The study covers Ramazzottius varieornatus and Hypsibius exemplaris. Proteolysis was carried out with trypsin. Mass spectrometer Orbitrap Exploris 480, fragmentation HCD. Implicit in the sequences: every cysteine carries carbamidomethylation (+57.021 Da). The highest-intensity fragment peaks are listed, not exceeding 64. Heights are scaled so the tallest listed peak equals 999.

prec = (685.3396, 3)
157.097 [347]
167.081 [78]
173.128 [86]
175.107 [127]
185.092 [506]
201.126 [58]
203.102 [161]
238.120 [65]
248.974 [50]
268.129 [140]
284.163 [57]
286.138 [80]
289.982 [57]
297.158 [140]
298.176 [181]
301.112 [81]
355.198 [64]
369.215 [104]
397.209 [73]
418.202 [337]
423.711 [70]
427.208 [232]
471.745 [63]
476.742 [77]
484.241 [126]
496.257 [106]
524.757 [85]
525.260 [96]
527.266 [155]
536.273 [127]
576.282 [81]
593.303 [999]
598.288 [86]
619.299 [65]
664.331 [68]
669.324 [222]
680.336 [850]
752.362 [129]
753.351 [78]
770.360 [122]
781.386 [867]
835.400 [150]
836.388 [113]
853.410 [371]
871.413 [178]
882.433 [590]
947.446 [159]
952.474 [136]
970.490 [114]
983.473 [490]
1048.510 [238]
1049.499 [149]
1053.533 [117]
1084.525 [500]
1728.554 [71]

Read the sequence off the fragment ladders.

Precursor m/z 685.3396, charge 3+, neutral mass 2052.997 Da.

y ladder, read from the C-terminal end, beginning with water plus a proton (19.018):
y 496.257: +477.239 = an open gap
y 593.303: +97.046 = P
y 680.336: +87.033 = S
y 781.386: +101.050 = T
y 882.433: +101.047 = T
y 983.473: +101.040 = T
y 1084.525: +101.052 = T
Step from the last y ion to MH+: 969.48 = an open gap

b fragments, read from the N-terminus, starting with one proton (1.007):
b2 185.092: +184.085 = perhaps P + S (order unknown)
b3 298.176: +113.084 = L/I
b4 369.215: +71.039 = A
b5 484.241: +115.026 = D
b6 598.288: +114.047 = N
b7 669.324: +71.036 = A
b8 770.360: +101.036 = T
b9 871.413: +101.053 = T
b10 970.490: +99.077 = V

From these steps alone: {184.085}LADNATTVTTTTSP{477.239}. Read L as L or I.

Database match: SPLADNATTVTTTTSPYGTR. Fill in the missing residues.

Gap 184.085 -> SP (184.085)
Gap 477.239 -> YGTR (477.234)
Peptide mass: 2052.996 Da (calculated).

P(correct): 0.98
Annotation:
mz,ion
593.30,y5
781.39,y7
680.34,y6
882.43,y8
185.09,b2
1084.53,y10
983.47,y9
853.41,b9-H2O
157.10,a2
669.32,b7
298.18,b3
871.41,b9
203.10,internal TT
268.13,internal TSP-H2O
297.16,y5++
952.47,b10-H2O
752.36,b8-H2O
175.11,internal TT-CO
484.24,b5
770.36,b8
1053.53,b11-H2O
970.49,b10
496.26,y4
369.22,b4
598.29,b6
576.28,y5-NH3
286.14,internal TSP
167.08,b2-H2O
753.35,b8-NH3
397.21,internal PLAD